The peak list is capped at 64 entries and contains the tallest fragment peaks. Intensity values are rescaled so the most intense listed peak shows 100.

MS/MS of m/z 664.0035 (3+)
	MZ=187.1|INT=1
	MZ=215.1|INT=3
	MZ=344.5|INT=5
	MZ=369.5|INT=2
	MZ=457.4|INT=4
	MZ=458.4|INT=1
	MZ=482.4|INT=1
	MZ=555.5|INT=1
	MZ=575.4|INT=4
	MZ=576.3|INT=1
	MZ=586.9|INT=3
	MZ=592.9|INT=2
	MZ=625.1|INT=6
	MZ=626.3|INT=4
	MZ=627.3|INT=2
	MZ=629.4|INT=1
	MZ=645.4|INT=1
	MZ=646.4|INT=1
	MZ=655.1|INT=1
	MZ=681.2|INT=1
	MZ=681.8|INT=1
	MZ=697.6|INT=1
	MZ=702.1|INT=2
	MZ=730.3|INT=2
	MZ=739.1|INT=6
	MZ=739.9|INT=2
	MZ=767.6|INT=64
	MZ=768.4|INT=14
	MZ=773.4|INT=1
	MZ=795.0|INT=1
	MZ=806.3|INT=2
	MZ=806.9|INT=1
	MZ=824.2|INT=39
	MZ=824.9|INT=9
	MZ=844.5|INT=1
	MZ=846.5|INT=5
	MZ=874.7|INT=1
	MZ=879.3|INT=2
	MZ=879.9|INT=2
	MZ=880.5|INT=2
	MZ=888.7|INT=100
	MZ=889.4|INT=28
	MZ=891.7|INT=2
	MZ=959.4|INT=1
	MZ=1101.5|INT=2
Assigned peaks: y10²⁺ = 575.4, y11²⁺ = 625.1, y13²⁺ = 739.1, y14²⁺ = 767.6, y15²⁺ = 824.2, y16²⁺ = 888.7, b2 = 215.1, b4 = 457.4, b4 13C = 458.4
Possible peptides: {"DVELGDIVTIGEC[Methylthio]RPLSK": "99%"}
Mods: methylthio (MMTS) blocking on C13; Molecular formula: C84H144N22O29S2; Explained intensity: 67%; Backbone bonds with an ion: 6 of 17; Protein match: Small ribosomal subunit protein uS17 (BEMITA_LOCUS10276, A0A9P0G110); Protein positions: 113-130; Protein's organism: Bemisia tabaci; Observed mass: 1988.989 Da

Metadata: The specimen is from Bemisia tabaci. Sample conditions: material: whole adult insects; medium: cotton seedlings. The protease used was trypsin. Data acquired on LTQ Orbitrap Velos. The fragment scans are low resolution (about ±0.5 m/z).